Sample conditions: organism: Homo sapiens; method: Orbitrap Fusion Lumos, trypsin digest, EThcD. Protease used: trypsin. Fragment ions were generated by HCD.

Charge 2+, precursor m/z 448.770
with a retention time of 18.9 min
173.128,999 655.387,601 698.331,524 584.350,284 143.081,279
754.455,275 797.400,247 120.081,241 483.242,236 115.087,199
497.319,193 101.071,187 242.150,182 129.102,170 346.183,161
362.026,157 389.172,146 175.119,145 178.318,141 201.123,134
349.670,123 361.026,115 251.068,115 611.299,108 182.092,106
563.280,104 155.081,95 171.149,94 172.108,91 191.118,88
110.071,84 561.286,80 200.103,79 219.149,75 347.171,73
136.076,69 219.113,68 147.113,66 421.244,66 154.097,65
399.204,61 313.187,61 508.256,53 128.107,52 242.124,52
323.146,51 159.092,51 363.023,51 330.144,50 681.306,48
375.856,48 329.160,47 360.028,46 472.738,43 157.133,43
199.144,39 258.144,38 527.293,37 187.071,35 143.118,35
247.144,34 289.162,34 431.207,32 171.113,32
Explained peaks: y(1) +K = 147.113, y(4) +PRP = 497.319, y(5) +S = 584.350, y(6) +A = 655.387, y(7) +V = 754.455, b(1) +(carb)-V = 143.081, b(2) +V = 242.150, b(3) +A = 313.187, y(1)-H2O = 129.102, a(1) = 115.087, VAS internal = 258.144
Call: (carb)-VVASPRPK [0.80]
Observed mass: 895.525 Da